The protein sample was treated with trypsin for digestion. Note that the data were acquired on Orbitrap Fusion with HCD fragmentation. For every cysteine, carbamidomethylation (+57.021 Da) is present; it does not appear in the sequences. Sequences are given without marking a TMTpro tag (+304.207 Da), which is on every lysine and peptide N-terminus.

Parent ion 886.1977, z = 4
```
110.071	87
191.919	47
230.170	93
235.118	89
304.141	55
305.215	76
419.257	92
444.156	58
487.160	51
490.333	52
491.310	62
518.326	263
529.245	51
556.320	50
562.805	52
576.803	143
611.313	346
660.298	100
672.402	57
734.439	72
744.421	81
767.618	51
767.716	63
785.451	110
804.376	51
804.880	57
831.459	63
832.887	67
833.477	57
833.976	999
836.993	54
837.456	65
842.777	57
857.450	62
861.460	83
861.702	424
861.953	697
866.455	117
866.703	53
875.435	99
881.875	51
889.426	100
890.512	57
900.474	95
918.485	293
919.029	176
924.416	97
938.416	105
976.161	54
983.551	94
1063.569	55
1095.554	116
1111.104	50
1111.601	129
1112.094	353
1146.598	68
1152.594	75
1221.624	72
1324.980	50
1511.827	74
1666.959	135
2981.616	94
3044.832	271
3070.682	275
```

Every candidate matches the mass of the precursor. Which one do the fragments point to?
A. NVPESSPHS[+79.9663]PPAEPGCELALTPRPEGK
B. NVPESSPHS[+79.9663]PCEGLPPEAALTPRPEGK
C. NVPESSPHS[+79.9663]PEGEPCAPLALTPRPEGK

Selected: B, NVPESSPHS[+79.9663]PCEGLPPEAALTPRPEGK. The number of matched b and y ions is 12 for A, 22 for B and 12 for C.

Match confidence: 99%
Identified fragments: 110.071 Imm-H; 235.118 PH internal; 305.215 whole tag; 419.257 b1; 444.156 PCEG internal; 490.333 a2; 491.310 y2-NH3; 518.326 b2; 556.320 y13+++; 576.803 b8++; 611.313 b9-H3PO4++; 660.298 b9++; 672.402 y10++; 734.439 y4; 744.421 b4; 785.451 y12++; 804.376 b12-H3PO4++; 804.880 b12-H3PO4++ 13C; 831.459 b5; 832.887 b13-H3PO4++; 833.976 y13++; 861.702 prec-H3PO4++++; 861.953 prec-H3PO4++++ 13C; 875.435 y21+++; 881.875 b13++; 889.426 b14-H3PO4++; 890.512 y14++; 900.474 b6-H2O; 918.485 b6; 919.029 y15++; 938.416 b14++; 983.551 y16++; 1063.569 y17++; 1112.094 y18++; 1146.598 y19-H3PO4++; 1152.594 b8; 1221.624 b9-H3PO4; 1666.959 y13